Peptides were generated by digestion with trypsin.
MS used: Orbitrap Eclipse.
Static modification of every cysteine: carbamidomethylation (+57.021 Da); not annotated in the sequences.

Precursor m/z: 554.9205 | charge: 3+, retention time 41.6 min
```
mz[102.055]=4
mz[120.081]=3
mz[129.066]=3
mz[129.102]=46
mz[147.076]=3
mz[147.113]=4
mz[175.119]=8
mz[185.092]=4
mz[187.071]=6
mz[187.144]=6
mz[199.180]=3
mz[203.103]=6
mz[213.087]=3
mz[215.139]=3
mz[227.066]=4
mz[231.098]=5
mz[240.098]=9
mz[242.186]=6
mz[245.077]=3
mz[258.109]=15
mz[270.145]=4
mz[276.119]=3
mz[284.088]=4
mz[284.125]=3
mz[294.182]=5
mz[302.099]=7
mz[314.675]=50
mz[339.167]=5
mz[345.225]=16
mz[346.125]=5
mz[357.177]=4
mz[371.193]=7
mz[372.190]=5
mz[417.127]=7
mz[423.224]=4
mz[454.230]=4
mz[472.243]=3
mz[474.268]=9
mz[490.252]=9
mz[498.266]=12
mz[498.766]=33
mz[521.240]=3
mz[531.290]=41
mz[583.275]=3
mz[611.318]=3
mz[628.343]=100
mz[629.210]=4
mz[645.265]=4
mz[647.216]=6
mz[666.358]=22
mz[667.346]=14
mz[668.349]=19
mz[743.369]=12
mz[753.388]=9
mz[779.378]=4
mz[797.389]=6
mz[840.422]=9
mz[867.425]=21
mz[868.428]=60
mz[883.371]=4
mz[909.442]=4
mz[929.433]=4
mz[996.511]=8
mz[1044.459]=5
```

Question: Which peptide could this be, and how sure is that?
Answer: SSTITEDGEDPGEGLR
Assignment confidence: very strong, 99%

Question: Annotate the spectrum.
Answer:
- 102.055: imm E
- 147.076: a2
- 175.119: y1
- 185.092: internal DP-CO
- 187.071: internal GE
- 187.144: internal TI-CO
- 203.103: internal TE-CO
- 213.087: internal DP
- 215.139: internal TI
- 227.066: internal ED-H2O
- 231.098: internal TE
- 245.077: internal ED
- 258.109: b3-H2O
- 276.119: b3
- 284.088: internal EDG-H2O
- 284.125: internal PGE
- 302.099: internal EDG
- 314.675: y6++
- 345.225: y3
- 346.125: internal TED
- 357.177: internal GEGL
- 371.193: b4-H2O
- 372.190: y7++
- 417.127: internal DGED
- 454.230: internal PGEGL
- 472.243: b5-H2O
- 474.268: y4
- 490.252: b5
- 531.290: y5
- 611.318: y6-NH3
- 628.343: y6
- 743.369: y7
- 929.433: y9
- 1044.459: y10

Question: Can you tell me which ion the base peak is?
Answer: mz=628.343; ion=y6; description=the last 6 residues (PGEGLR), charge 1+

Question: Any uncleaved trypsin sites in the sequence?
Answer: Missed sites: 0.

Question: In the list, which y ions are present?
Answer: y1, y3, y4, y5, y6, y7, y9 and y10.